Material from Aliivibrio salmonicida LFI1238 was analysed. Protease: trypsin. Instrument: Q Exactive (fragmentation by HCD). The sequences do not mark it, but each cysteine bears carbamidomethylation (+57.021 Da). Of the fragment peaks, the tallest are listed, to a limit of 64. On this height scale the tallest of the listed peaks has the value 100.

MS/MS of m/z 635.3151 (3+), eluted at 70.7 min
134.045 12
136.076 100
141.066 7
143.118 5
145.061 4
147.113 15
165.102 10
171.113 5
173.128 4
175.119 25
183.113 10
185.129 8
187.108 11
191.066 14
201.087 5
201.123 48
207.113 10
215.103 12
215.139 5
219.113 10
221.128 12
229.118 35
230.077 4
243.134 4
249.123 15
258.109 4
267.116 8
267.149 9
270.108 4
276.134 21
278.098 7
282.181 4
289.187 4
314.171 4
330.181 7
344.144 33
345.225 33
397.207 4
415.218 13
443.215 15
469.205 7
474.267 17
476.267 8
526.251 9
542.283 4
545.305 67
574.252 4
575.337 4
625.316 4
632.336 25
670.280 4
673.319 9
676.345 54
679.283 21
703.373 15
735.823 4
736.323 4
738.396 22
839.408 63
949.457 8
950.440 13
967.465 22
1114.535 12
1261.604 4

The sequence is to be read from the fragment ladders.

Precursor (3+) at m/z 635.3151: neutral mass 1902.923 Da.

The y series is read from the C-terminus and starts from water plus a proton (19.018):
y1 175.119: +156.101 = R
y3 345.225: +170.106 = maybe A + V, or G + L/I; order not shown
y4 474.267: +129.042 = E
y5 545.305: +71.038 = A
y6 676.345: +131.040 = M
y7 839.408: +163.063 = Y
y8 967.465: +128.057 = Q
y9 1114.535: +147.070 = F
y10 1261.604: +147.069 = F
From: last y ion; to: whole peptide (MH+); difference: 642.33 = a gap, not read here

b ions: N-terminus first, starting mass one proton (1.007):
b2 229.118: +228.111 = maybe D + L/I, or E + V, or M + P; order not shown
b3 344.144: +115.026 = D
b4 443.215: +99.071 = V
b5 542.283: +99.068 = V

Across the two ladders, b 542.283 to the complement of y 1261.604: 101.05 = T

So far the sequence reads [gap 228.111]DVVTFFQYMAE[gap 170.106]R, with masses in place of the unread parts.

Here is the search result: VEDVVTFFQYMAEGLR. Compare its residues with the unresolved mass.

228.111: VE, 228.111 by calculation
170.106: GL, 170.106 by calculation
The whole peptide comes to 1902.919 Da, against 1902.923 measured.

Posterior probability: 99%
Marked peaks:
| m/z | ion |
|---|---|
| 136.076 | Imm-Y |
| 545.305 | y5 |
| 839.408 | y7 |
| 676.345 | y6 |
| 201.123 | a2 |
| 229.118 | b2 |
| 345.225 | y3 |
| 344.144 | b3 |
| 175.119 | y1 |
| 967.465 | y8 |
| 276.134 | int FQ |
| 474.267 | y4 |
| 443.215 | b4 |
| 249.123 | int TF |
| 415.218 | a4 |
| 950.440 | y8-NH3 |
| 221.128 | int TF-CO |
| 1114.535 | y9 |
| 215.103 | int DV |
| 187.108 | int DV-CO |
| 673.319 | y11-NH3 2+ |
| 949.457 | y8-H2O |
| 171.113 | int GL |
| 201.087 | int AE |
| 143.118 | int GL-CO |
| 625.316 | b6-H2O |
| 1261.604 | y10 |
| 542.283 | b5 |
| 314.171 | int DVV |
| 258.109 | int AEG |